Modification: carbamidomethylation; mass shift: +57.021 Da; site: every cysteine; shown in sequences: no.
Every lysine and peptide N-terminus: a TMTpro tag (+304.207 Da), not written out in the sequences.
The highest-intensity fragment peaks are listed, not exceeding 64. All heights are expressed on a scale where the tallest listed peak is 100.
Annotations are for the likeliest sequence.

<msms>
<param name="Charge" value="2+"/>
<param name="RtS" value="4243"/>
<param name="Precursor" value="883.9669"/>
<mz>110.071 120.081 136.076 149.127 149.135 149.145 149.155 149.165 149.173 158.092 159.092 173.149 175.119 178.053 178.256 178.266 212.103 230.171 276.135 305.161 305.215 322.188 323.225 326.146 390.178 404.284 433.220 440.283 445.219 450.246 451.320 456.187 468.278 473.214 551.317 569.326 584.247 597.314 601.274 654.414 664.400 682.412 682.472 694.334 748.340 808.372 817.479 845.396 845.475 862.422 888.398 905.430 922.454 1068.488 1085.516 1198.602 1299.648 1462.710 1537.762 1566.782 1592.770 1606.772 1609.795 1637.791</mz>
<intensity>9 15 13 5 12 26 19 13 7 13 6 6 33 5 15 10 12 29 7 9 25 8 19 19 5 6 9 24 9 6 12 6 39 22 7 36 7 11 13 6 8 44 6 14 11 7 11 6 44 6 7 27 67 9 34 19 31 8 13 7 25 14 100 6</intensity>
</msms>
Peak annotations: 120.08 F immonium, 136.08 Y immonium, 158.09 y1-NH3, 175.12 y1, 212.10 int. PN, 276.14 int. FQ, 305.16 y2-NH3, 305.22 intact tag, 322.19 y2, 326.15 int. PNN, 390.18 int. NFQ, 433.22 y3-NH3, 440.28 a1, 450.25 y3, 468.28 b1, 473.21 int. PNNF, 551.32 b2-H2O, 569.33 b2, 597.31 y4, 601.27 int. PNNFQ, 654.41 a3, 664.40 b3-H2O, 682.41 b3, 694.33 y5-NH3, 748.34 int. PNNFQF, 808.37 y6-NH3, 817.48 a4, 845.48 b4, 905.43 y7-NH3, 922.45 y7, 1068.49 y8-NH3, 1085.52 y8, 1198.60 y9, 1299.65 y10
Proposed peptide: YTLYPNNFQFR - 0.99
PTMs: only the fixed ones | Elemental formula: C78[13C]7H120N18[15N]2O21 | Mass error: +4.5 ppm | Organism: Mus musculus | Measured neutral mass: 1765.919 Da | Stretches of unproven order: P5-N7

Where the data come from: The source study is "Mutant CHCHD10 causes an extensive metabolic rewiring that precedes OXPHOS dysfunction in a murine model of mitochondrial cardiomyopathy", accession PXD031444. Sampled organism(s): Mus musculus. Sample details: material: heart. Proteolytic enzyme: trypsin. Mass spectrometer: Orbitrap Fusion Lumos. Fragmentation method: HCD.